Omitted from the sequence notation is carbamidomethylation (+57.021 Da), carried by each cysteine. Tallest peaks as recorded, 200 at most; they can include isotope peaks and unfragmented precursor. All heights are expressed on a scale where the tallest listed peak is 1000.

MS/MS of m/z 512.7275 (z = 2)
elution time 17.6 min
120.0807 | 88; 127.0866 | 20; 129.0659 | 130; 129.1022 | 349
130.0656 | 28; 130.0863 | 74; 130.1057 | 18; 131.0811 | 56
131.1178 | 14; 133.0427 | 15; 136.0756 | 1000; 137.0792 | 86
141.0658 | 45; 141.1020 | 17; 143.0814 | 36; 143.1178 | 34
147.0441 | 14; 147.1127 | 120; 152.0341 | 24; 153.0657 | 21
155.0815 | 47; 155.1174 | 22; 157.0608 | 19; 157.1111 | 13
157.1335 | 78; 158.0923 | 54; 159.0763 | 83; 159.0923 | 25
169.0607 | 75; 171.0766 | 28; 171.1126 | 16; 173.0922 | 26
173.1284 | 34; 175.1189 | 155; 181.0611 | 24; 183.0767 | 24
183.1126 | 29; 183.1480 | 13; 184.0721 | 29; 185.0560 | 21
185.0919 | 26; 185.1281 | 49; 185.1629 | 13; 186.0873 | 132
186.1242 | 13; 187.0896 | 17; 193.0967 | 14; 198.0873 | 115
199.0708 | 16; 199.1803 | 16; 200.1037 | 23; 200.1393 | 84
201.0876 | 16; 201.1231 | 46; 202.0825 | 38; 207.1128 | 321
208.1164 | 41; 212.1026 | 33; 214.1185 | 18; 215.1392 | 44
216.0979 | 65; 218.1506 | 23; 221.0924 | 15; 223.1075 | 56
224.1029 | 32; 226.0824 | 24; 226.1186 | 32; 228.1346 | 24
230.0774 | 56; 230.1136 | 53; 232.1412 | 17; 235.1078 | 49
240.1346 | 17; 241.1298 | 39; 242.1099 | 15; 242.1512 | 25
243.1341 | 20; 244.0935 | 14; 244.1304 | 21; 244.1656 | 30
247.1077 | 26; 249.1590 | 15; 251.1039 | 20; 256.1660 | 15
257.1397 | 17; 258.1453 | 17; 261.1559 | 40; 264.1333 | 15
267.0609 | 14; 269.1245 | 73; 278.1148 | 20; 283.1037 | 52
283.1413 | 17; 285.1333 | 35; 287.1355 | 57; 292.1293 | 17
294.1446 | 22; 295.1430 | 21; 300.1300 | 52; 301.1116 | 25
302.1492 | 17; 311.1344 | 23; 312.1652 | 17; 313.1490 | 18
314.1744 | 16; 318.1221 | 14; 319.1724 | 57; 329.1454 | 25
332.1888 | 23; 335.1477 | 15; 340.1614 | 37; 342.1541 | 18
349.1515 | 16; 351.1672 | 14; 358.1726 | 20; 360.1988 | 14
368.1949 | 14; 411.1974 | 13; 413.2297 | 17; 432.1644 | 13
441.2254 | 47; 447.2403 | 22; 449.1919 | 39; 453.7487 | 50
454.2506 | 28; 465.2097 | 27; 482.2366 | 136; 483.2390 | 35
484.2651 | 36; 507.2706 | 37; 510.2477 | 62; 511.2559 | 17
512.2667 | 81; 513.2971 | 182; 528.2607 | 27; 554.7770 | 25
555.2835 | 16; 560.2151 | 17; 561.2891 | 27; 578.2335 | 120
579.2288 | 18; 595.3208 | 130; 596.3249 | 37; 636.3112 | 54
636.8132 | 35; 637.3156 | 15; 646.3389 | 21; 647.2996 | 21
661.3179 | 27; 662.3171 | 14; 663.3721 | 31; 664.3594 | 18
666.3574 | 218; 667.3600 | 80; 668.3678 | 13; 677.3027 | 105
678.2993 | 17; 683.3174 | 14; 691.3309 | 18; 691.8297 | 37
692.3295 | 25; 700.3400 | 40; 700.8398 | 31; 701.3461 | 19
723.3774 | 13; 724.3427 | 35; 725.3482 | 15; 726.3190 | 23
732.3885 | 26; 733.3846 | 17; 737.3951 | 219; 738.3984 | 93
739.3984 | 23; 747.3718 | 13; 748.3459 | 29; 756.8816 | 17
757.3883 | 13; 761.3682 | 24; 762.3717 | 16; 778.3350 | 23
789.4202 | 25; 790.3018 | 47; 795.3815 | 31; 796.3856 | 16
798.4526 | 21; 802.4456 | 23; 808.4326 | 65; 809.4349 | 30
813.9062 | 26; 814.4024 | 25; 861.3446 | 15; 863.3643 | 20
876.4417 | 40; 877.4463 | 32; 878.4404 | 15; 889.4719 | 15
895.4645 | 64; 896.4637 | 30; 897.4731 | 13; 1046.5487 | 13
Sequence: NDAYNWNK [99%]
PTMs: none
Mass error: -0.5 ppm
Cleavages seen: 5 of 7
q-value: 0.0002
Fragment ions: 129.1022 -> y1-H2O+ | 130.0863 -> y1-NH3+ | 130.1057 -> y1-H2O+ isotope | 136.0756 -> immonium Y | 137.0792 -> immonium Y isotope | 147.1127 -> y1+ | 159.0923 -> immonium W | 202.0825 -> a2+ | 230.0774 -> b2+ | 244.1304 -> y2-NH3+ | 261.1559 -> y2+ | 283.1037 -> b3-H2O+ | 301.1116 -> b3+ | 349.1515 -> internal AYN | 447.2403 -> y3+ | 560.2151 -> b5-H2O+ | 578.2335 -> internal YNWN | 724.3427 -> y5+ | 725.3482 -> y5+ isotope | 795.3815 -> y6+ | 796.3856 -> y6+ isotope
Looks chimeric with: IEASSGLSKEEIDR/3 at m/z 511.93, with 175.1189 -> y1+ | 243.1341 -> b2+ | 314.1744 -> b3+ | 661.3179 -> y5+ | 876.4417 -> y7+ | 1046.5487 -> y9+

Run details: The digesting enzyme was trypsin. Spectra were acquired by HCD fragmentation; the instrument was Q Exactive HF.